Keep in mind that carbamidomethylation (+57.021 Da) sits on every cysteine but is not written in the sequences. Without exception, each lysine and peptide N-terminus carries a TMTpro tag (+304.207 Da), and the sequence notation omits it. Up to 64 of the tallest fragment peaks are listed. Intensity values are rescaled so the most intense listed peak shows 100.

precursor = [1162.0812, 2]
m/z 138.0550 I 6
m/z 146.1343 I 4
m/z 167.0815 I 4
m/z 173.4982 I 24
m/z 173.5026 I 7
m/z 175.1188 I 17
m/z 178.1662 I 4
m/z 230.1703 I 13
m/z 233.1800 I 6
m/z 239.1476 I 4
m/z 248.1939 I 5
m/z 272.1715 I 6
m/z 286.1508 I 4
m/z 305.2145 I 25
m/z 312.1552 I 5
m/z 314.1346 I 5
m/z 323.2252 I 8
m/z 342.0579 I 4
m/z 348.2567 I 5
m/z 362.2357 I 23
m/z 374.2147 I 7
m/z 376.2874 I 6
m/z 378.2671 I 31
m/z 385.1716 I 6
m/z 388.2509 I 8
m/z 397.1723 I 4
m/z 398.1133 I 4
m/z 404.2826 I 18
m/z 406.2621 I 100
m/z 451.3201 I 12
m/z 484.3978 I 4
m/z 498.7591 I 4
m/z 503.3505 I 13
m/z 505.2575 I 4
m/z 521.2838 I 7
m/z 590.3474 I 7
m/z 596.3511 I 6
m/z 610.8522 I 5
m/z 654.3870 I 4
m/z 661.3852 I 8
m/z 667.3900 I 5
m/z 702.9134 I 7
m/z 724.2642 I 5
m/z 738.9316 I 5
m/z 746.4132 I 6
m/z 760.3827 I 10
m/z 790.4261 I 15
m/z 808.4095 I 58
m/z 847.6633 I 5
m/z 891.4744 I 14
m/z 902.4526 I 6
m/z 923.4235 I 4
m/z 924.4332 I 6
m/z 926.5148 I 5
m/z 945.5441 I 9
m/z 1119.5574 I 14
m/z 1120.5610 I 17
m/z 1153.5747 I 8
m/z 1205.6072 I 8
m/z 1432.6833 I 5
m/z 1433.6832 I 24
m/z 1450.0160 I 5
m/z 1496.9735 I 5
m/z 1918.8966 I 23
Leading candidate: TPSAETPSEPVDWTFAQR (99%)
PTMs: only the fixed ones
Calculated mass: 2322.1453 Da
Backbone bonds with an ion: 10 of 17
Fragment assignments:
406.2621 → b1+
808.4095 → y6+
378.2671 → a1+
305.2145 → intact tag
175.1188 → y1+
1120.5610 → y9+ isotope
790.4261 → b5+
1119.5574 → y9+
891.4744 → b6+
661.3852 → b4+
1153.5747 → precursor-NH3++
374.2147 → y3+
590.3474 → b3+
521.2838 → y4+
385.1716 → int. PSAE
1432.6833 → y12+
312.1552 → int. PVD
314.1346 → int. PSE
286.1508 → y2-NH3+

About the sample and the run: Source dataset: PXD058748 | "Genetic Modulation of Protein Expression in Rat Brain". The specimen is from Rattus norvegicus. Sample details: material: whole brain. Digestion of the proteins employed trypsin. The instrument in this experiment was Orbitrap Fusion; ions were fragmented by HCD.